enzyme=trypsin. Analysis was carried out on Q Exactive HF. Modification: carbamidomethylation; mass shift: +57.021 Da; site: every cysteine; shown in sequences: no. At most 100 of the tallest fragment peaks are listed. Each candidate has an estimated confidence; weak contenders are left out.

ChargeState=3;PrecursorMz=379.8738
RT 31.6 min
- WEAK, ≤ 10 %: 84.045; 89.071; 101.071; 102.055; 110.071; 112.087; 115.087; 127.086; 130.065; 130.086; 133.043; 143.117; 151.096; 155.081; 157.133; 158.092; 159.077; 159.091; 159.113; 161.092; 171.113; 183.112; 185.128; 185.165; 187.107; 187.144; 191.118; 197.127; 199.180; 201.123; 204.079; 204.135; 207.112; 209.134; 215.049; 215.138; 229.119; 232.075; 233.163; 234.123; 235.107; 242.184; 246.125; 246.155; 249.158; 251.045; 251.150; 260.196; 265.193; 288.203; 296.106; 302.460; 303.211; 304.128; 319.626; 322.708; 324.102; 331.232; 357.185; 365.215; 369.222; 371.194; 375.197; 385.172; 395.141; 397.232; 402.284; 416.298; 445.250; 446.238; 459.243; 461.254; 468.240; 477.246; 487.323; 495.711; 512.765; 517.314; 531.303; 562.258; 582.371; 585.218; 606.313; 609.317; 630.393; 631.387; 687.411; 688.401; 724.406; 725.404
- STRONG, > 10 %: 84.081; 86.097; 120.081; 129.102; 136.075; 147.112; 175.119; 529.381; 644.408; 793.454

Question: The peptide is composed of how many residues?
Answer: Peptide length = 9 residues.

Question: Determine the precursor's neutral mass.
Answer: The neutral mass is 1136.600 Da, from (m/z − 1.00728) × 3.

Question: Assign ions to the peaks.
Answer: 175.119 y1 +R, 402.284 y3 +KV, 517.314 y4 +D, 630.393 y5 +I, 793.454 y6 +Y, 397.232 y6^2+, 477.246 y7^2+ +C, 512.765 y8^2+ +A, 185.128 b2 +LA, 158.092 y1-17, 468.240 y7-18^2+, 157.133 a2, 395.141 int ACY, 84.081 K-17 immonium, 86.097 L/I immonium, 112.087 R-17 immonium, 133.043 C(cam) immonium, 136.075 Y immonium

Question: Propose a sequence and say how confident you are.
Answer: LACYIDKVR
Confidence in the match: 99%

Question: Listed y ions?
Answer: y1, y3, y4, y5, y6, y7 and y8.

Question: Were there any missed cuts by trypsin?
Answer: Yes; the enzyme missed 1, after K7.

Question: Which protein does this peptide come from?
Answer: Lamin Dm0 (100122279, A0A7M7GAW3), residues 62 to 70.